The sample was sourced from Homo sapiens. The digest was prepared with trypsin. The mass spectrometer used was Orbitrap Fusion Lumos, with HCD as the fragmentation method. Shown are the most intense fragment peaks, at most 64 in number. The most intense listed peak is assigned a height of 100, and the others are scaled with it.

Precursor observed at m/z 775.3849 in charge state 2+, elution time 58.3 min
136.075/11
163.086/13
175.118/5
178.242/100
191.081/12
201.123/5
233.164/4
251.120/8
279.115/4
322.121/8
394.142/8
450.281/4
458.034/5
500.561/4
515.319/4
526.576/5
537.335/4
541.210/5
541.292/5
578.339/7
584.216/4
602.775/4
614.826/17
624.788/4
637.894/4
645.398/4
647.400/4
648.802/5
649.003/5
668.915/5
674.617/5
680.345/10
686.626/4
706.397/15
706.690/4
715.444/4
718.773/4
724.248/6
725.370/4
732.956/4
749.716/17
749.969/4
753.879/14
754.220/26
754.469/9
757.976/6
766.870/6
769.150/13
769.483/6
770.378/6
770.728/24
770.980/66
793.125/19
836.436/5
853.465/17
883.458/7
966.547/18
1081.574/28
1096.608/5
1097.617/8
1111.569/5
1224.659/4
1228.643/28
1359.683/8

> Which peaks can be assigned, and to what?
1081.57 → y8
1228.64 → y9
966.55 → y7
853.47 → y6
614.83 → y9++
706.40 → y5
163.09 → a1
191.08 → b1
680.35 → y10++
394.14 → MFD internal
1359.68 → y10
322.12 → b2
578.34 → y4
766.87 → p-NH3++
541.29 → y8++
836.44 → y6-NH3
450.28 → y3
584.22 → b4

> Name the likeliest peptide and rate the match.
(+43.01)-FMFDLFQQFRK, probable

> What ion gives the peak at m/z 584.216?
m/z 584.216, ion b4, the first 4 residues (FMFD), charge 1+.

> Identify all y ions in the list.
y3, y4, y5, y6, y7, y8, y9 and y10.